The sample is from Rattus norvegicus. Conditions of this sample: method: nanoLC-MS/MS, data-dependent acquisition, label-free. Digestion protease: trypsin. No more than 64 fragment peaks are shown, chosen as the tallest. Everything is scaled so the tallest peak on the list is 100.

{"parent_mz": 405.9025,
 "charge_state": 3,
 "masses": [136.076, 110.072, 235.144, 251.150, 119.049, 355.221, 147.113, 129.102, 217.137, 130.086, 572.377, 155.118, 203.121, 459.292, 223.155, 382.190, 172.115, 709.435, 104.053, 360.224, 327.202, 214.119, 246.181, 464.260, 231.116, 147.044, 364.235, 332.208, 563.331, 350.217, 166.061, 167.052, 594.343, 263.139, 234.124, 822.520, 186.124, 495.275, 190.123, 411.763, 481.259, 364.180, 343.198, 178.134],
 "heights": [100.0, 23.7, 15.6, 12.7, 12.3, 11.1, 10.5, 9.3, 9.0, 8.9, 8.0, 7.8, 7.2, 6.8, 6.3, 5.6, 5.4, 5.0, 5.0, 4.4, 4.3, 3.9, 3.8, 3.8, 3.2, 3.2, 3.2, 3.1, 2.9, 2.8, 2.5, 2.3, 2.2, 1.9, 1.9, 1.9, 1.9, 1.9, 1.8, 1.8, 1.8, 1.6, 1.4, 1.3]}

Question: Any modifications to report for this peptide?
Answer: No, nothing to report.

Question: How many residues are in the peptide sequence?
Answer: 10 residues in total.

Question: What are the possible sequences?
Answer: YVMIHLVNVK (firm, 99%)

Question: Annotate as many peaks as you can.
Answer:
104.053  Imm-M
110.072  Imm-H
129.102  y1-H2O
130.086  y1-NH3
136.076  Imm-Y
147.113  y1
186.124  internal VN-CO
203.121  internal VM-CO
214.119  internal VN
223.155  internal IH-CO
231.116  internal VM
235.144  a2
246.181  y2
251.150  internal IH
263.139  b2
327.202  internal LVN
343.198  y3-NH3
350.217  internal HLV
355.221  y6++
360.224  y3
364.235  internal IHL
382.190  internal MIH
411.763  y7++
459.292  y4
464.260  internal HLVN
481.259  internal VMIH
495.275  internal MIHL
572.377  y5
709.435  y6
822.520  y7

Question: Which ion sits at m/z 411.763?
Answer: The peak at m/z 411.763 belongs to y7++, i.e. the last 7 residues (IHLVNVK), charge 2+.

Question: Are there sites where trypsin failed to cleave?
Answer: Zero.

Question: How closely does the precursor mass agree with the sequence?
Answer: With a calculated m/z of 405.9021, the error comes to +0.9 ppm.

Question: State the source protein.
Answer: RCG31930 (Mup4, A0A8I6A4R9), residues 119 to 128.